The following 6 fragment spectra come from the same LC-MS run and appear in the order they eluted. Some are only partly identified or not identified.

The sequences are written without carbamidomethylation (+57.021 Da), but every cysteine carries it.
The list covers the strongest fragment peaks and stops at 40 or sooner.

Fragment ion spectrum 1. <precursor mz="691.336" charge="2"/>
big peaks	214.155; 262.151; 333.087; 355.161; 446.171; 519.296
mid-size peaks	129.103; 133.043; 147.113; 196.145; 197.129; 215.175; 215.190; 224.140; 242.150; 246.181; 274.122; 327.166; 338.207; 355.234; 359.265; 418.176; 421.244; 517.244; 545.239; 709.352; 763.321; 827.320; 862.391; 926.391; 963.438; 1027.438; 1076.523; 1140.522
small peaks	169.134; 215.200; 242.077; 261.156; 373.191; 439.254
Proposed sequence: QLITVTM(ox)S(fo)SDSR
ID confidence: 15%
Other candidates: QLITVTM(ox)SS(fo)DSR (15%); QLITVT(fo)M(ox)SSDSR (5%)
Too few site-determining ions to place the modification firmly.
Observed mass: 1380.657 Da
Labelled peaks (first sequence): 262.151 = y2 | 827.320 = y7 | 926.391 = y8 | 1027.438 = y9 | 1140.522 = y10 | 242.150 = b2 | 355.234 = b3 | 763.321 = y7-CH4SO | 862.391 = y8-CH4SO | 963.438 = y9-CH4SO | 1076.523 = y10-CH4SO | 224.140 = b2-H2O | 338.207 = b3-NH3 | 439.254 = b4-NH3 | 214.155 = a2

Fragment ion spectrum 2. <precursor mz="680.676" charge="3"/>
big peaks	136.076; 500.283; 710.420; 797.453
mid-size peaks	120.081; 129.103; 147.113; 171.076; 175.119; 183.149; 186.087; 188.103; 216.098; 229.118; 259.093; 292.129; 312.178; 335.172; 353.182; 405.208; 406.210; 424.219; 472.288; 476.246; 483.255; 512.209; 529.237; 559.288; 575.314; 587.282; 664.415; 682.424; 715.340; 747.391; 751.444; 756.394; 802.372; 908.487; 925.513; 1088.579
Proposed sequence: NTNAGAPPGTAYQSPLPLS(fo)R
ID confidence: 35%
Other candidates: none found
Observed mass: 2039.006 Da
Labelled peaks: 175.119 = y1 | 500.283 = y4 | 710.420 = y6 | 797.453 = y7 | 925.513 = y8 | 1088.579 = y9 | 756.394 = y14++ | 216.098 = b2 | 529.237 = b6 | 483.255 = y4-NH3 | 908.487 = y8-NH3 | 747.391 = y14-H2O++ | 512.209 = b6-NH3 | 188.103 = a2 | 186.087 = int(NA) | 229.118 = int(LS(fo)) | 292.129 = int(YQ) | 353.182 = int(PPGT) | 424.219 = int(PPGTA) | 587.282 = int(PPGTAY) | 136.076 = imm. Y

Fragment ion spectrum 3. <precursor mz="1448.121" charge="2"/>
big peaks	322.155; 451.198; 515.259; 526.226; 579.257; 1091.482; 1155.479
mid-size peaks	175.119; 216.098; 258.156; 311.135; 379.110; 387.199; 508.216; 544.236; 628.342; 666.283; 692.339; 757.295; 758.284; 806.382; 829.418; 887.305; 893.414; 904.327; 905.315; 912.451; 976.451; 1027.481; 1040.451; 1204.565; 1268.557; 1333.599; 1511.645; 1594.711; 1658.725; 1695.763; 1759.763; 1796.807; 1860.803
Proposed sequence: EAQNTCAM(ox)LTTFNEIDMSNIQEM(diox)R
ID confidence: 20%
Other candidates: EAQNTCAM(ox)LTTFNEIDM(diox)SNIQEMR (20%)
Too few site-determining ions to place the modification firmly.
Observed mass: 2894.227 Da
Labelled peaks (first sequence): 175.119 = y1 | 1040.451 = y8 | 1155.479 = y9 | 1268.557 = y10 | 1511.645 = y12 | 1658.725 = y13 | 1759.763 = y14 | 1860.803 = y15 | 544.236 = b5 | 311.135 = b3-H2O | 526.226 = b5-H2O | 757.295 = b7-H2O | 758.284 = b7-NH3 | 904.327 = b8-H2O | 905.315 = b8-NH3 | 379.110 = int(CAM(ox))

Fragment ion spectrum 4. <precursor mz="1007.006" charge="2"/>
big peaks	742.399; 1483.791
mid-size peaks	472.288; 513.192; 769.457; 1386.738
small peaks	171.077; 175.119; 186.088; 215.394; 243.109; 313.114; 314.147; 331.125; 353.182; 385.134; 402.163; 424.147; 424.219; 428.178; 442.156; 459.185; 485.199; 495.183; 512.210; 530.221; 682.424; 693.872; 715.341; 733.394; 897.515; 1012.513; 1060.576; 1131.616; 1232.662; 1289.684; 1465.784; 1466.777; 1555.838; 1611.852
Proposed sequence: NTN(deam)AGAPPGTAYQSPLPLSR
ID confidence: 90%
Other candidates: N(deam)TNAGAPPGTAYQSPLPLSR (5%)
Too few site-determining ions to place the modification firmly.
Theoretical neutral mass: 2011.9963 Da
Observed mass: 2011.997 Da
Labelled peaks (first sequence): 175.119 = y1 | 472.288 = y4 | 682.424 = y6 | 769.457 = y7 | 897.515 = y8 | 1060.576 = y9 | 1131.616 = y10 | 1232.662 = y11 | 1289.684 = y12 | 1386.738 = y13 | 693.872 = y13++ | 1483.791 = y14 | 742.399 = y14++ | 1611.852 = y16 | 331.125 = b3 | 402.163 = b4 | 459.185 = b5 | 530.221 = b6 | 1465.784 = y14-H2O | 1466.777 = y14-NH3 | 733.394 = y14-H2O++ | 313.114 = b3-H2O | 385.134 = b4-NH3 | 442.156 = b5-NH3 | 512.210 = b6-H2O | 513.192 = b6-NH3 | 353.182 = int(PPGT) | 424.219 = int(PPGTA)

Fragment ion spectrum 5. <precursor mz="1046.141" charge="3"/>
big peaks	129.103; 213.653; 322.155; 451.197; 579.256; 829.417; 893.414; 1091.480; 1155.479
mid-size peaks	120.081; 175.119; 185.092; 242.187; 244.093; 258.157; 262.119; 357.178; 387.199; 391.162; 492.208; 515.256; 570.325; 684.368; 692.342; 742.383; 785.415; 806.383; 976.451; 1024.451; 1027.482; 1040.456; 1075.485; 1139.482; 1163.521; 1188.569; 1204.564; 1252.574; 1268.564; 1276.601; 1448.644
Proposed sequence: LKEAQNTCAM(ox)LTTFNEIDM(diox)SNIQEMR
ID confidence: 15%
Other candidates: LKEAQNTCAMLTTFNEIDM(diox)SNIQEM(ox)R (15%); LKEAQNTCAM(ox)LTTFNEIDMSNIQEM(diox)R (5%)
Too few site-determining ions to place the modification firmly.
Observed mass: 3135.401 Da
Labelled peaks (first sequence): 175.119 = y1 | 1040.456 = y8 | 1155.479 = y9 | 1268.564 = y10 | 242.187 = b2 | 570.325 = b5 | 684.368 = b6 | 785.415 = b7 | 1163.521 = b10 | 1276.601 = b11 | 357.178 = int(NEI) | 391.162 = int(FNE) | 492.208 = int(TFNE) | 120.081 = imm. F

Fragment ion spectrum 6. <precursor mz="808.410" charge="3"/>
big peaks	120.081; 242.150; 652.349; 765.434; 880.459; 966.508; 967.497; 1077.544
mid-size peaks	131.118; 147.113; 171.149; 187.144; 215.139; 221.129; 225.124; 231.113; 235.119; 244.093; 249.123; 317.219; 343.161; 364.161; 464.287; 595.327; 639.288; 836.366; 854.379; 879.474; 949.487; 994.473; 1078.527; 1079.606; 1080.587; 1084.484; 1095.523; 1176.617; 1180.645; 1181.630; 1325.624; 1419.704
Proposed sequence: LQPHEFQGGTFTISNLGMFGIK at M+1
ID confidence: 70%
Other candidates: LQPHEFQGGTFTISN(deam)LGMFGIK (20%)
The extra dalton could be deamidation or an isotope peak.
Observed mass: 2422.208 Da (M+1 peak)
Labelled peaks (first sequence): 147.113 = y1 | 317.219 = y3 | 464.287 = y4 | 595.327 = y5 | 652.349 = y6 | 765.434 = y7 | 879.474 = y8 | 966.508 = y9 | 1180.645 = y11 | 242.150 = b2 | 994.473 = b9 | 1095.523 = b10 | 949.487 = y9-NH3 | 225.124 = b2-NH3 | 1325.624 = b12-H2O | 187.144 = int(TI-CO) | 215.139 = int(TI) | 221.129 = int(TF-CO) | 231.113 = int(TF-H2O) | 235.119 = int(PH) | 249.123 = int(TF) | 364.161 = int(PHE) | 639.288 = int(PHEFQ) | 120.081 = imm. F

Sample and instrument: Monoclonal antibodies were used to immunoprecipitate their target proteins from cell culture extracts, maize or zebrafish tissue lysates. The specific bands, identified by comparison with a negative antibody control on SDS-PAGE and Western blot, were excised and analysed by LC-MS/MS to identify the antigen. Sample details: material: SDS-PAGE gel band of immunoprecipitate; treatment: immunoprecipitation with monoclonal antibody; extract: antibody pull-down, in-gel digest. Protein digestion was performed with trypsin. Fragmentation: HCD.